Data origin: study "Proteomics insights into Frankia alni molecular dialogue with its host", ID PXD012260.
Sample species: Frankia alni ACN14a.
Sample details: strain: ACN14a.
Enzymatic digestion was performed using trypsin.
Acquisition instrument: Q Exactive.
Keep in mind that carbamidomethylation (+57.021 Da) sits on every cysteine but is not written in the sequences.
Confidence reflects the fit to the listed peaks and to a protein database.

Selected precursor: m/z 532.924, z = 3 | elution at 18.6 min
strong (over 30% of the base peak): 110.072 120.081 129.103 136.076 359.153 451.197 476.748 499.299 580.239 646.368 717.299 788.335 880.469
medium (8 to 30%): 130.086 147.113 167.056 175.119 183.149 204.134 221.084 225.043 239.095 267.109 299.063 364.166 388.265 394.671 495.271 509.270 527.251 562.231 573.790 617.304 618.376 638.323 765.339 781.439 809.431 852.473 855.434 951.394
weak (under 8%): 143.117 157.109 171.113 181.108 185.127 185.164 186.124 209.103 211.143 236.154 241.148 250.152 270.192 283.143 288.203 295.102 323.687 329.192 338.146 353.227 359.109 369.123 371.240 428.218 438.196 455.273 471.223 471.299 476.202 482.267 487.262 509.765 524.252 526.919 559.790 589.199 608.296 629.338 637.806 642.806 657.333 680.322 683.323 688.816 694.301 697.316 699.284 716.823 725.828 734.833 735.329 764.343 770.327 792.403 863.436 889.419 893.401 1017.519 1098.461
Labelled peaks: 110.07 -> H immonium, 120.08 -> F immonium, 129.10 -> y1-H2O, 130.09 -> y1-NH3, 136.08 -> Y immonium, 147.11 -> y1, 181.11 -> int AH-CO, 186.12 -> b3^2, 204.13 -> y2, 209.10 -> int AH, 241.15 -> b4-H2O^2, 250.15 -> b4^2, 267.11 -> int HE, 270.19 -> b2, 323.69 -> b5^2, 338.15 -> int AHE, 353.23 -> b3-H2O, 359.15 -> y6^2, 364.17 -> y3, 371.24 -> b3, 394.67 -> y7^2, 451.20 -> y4, 476.20 -> y8^2, 482.27 -> b4-NH3, 499.30 -> b4, 509.27 -> b8^2, 526.92 -> parent-H2O^3, 527.25 -> parent-NH3^3, 562.23 -> y5-H2O, 573.79 -> b9^2, 580.24 -> y5, 608.30 -> b10-H2O^2, 617.30 -> b10^2, 618.38 -> a5, 629.34 -> b5-NH3, 646.37 -> b5, 697.32 -> b11^2, 699.28 -> y6-H2O, 716.82 -> b12-H2O^2, 717.30 -> y6, 725.83 -> b12^2, 770.33 -> y7-H2O, 781.44 -> a6, 788.34 -> y7, 792.40 -> b6-NH3, 809.43 -> b6, 852.47 -> a7, 863.44 -> b7-NH3, 880.47 -> b7, 951.39 -> y8, 1017.52 -> b8, 1098.46 -> y9
Ranked matches: {"RLTQFYAHESCGK": "99%"}
Mods: only the fixed ones; Protein's organism: Frankia alni; Neutral mass: 1595.750 Da; Stretches of unproven order: R1-L2